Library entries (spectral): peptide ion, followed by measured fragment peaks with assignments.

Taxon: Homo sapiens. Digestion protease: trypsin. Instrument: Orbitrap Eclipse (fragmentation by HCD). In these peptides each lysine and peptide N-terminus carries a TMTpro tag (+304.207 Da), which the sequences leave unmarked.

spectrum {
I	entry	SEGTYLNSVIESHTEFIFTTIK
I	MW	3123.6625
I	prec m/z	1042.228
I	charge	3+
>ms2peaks
110.071  550 "immonium H", 112.499  46, 113.723  49, 117.449  49, 118.148  52, 118.280  42,
120.081  56 "immonium F", 136.075  194 "immonium Y", 157.061  61, 159.662  55, 166.429  66, 166.779  67,
172.316  60, 179.511  60, 181.556  448, 181.563  999, 195.797  58, 211.859  80,
213.085  61 "int(TE-H2O)", 225.098  116 "int(SH)", 226.706  71, 227.914  79, 230.169  153, 231.097  134 "int(TE)",
233.180  89, 239.114  122 "int(HT)", 242.964  65, 285.901  79, 287.674  66, 305.213  112 "cleaved tag",
306.119  82, 326.145  68 "int(SHT)", 378.165  111 "int(TEF)", 392.247  118 "b1", 428.491  89, 432.507  79,
437.178  73, 451.320  710 "y1", 455.188  85 "int(ESHT)", 459.503  66, 489.186  73, 509.422  71,
511.925  71, 521.289  185 "b2", 529.873  70, 564.404  379 "y2", 569.788  191, 578.794  97,
602.258  116, 661.347  94 "b4-H2O", 665.453  242 "y3", 679.358  449 "b4", 766.500  293 "y4", 814.426  144 "a5",
839.209  70, 842.421  792 "b5", 913.566  323 "y5", 950.759  78, 955.506  374 "b6", 967.981  100,
1020.502  82, 1027.650  92, 1040.182  76, 1069.547  195 "b7", 1070.547  202 "b7 13C", 1138.567  335 "b8-H2O",
1156.577  226 "b8", 1173.718  87 "y7", 1237.638  106 "b9-H2O", 1255.649  181 "b9", 1368.727  95 "b10", 1499.776  99,
1568.012  75, 1729.454  82, 1800.499  82, 1946.963  78
}
How sure: high, 99%

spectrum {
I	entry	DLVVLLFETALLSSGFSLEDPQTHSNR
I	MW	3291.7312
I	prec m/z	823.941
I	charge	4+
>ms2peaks
110.071  14 "immonium H", 120.080  272 "immonium F", 145.097  16 "int(TA-CO)", 157.133  15 "int(AL-CO)", 173.092  28 "int(TA)", 173.128  52 "int(LS-CO)",
175.071  16 "int(SS)", 175.118  37 "y1", 177.102  19, 181.557  140, 181.564  103, 185.128  31 "int(AL)",
195.076  21, 199.180  45 "int(LL-CO)", 201.123  37 "int(LS)", 213.086  48 "int(DP)", 213.159  18 "int(LV)", 214.082  23 "int(SSG-H2O)",
226.119  28 "int(PQ)", 227.175  36 "int(LL)", 232.093  27 "int(SSG)", 233.164  44 "int(LF-CO)", 235.107  14 "int(FS)", 239.114  14 "int(TH)",
243.134  13 "int(LE)", 249.123  33 "int(FE-CO)", 261.159  34 "int(LF)", 274.118  26 "int(SGF-H2O)", 277.118  90 "int(FE)", 284.124  30 "int(ETA-H2O)",
286.176  32 "int(TAL)", 289.162  31 "y2", 292.129  46 "int(SGF)", 302.135  30 "int(ETA)", 309.156  14 "int(PQT-H2O)", 316.700  28,
327.166  34 "int(PQT)", 334.139  15, 342.144  15, 351.166  36, 360.155  140 "int(FET-H2O)", 361.150  19,
366.234  111, 376.193  99 "y3", 378.165  23 "int(FET)", 379.160  24 "int(SSGF)", 390.203  16 "int(LFE)", 397.208  22,
420.208  24 "y7^2", 420.241  110 "b1", 422.777  206, 431.191  25, 436.230  13, 464.225  15 "int(PQTH)",
464.249  18, 473.239  23, 474.235  16, 479.318  108, 496.225  19 "y4-NH3", 505.330  16 "a2",
513.252  117 "y4", 533.325  228 "b2", 552.853  25, 597.272  18 "y5-NH3", 604.398  47 "a3", 614.299  60 "y5",
631.392  29, 632.393  549 "b3", 665.300  25 "int(PQTHSN)", 667.898  20, 703.467  20 "a4", 730.461  26,
731.462  976 "b4", 731.514  19, 742.360  24 "y6", 744.349  14 "y13^2", 779.376  24 "y21^3", 804.370  14,
816.551  13 "a5", 821.400  43 "y7-H2O", 831.379  28 "y15^2", 839.411  999 "y7", 843.543  15, 844.546  574 "b5",
888.420  17, 929.638  13 "a6", 936.426  21 "y8-H2O", 937.416  29 "y8-NH3", 954.437  95 "y8", 957.629  226 "b6",
1083.479  115 "y9", 1104.702  23 "b7", 1196.562  52 "y10", 1266.578  15 "y11-NH3", 1283.595  90 "y11", 1430.672  14 "y12",
1487.678  29 "y13", 1488.685  29 "y13 13C", 1574.715  33 "y14", 1661.747  43 "y15"
}
How sure: high, 99%

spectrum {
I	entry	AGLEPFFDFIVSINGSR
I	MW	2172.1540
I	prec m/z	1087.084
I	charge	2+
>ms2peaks
110.071  124, 111.878  50, 112.087  42 "immonium R-NH3", 113.066  42, 113.369  45, 118.665  40,
120.081  329 "immonium F", 122.491  38, 136.075  159, 136.704  44, 153.826  51, 155.081  81,
158.092  55 "y1-NH3", 163.583  64, 175.119  145 "y1", 178.493  54, 181.558  999, 181.564  366,
185.092  55, 189.356  56, 197.128  220, 201.123  68, 212.102  67, 217.133  103,
226.119  82, 227.103  77, 230.170  129, 240.098  87, 243.040  70, 244.515  54,
245.129  76, 257.197  70, 305.214  322 "cleaved tag", 314.297  57, 331.180  379, 347.596  67,
348.257  122 "a1", 355.164  85, 355.179  396, 376.251  220 "b1", 380.391  59, 390.305  91,
406.038  77, 409.187  65, 410.170  74 "int(FFD)", 416.190  129 "y4-NH3", 418.298  117, 433.272  153 "b2",
451.320  208, 468.604  64, 507.223  295 "int(PFFD)", 518.364  164 "a3", 536.091  68, 546.356  220 "b3",
626.297  72, 626.335  69, 633.332  135 "y6", 647.407  83 "a4", 654.291  205 "int(PFFDF)", 675.400  381 "b4",
685.913  77, 732.399  92 "y7", 743.445  107, 763.434  72, 767.378  106 "int(PFFDFI)", 916.970  61,
945.545  60, 977.355  63, 992.551  649 "y9", 1030.223  71, 1067.507  62, 1107.580  81 "y10",
1181.065  79, 1498.767  272 "y13", 1608.593  79, 1723.429  81
}
How sure: high, 99%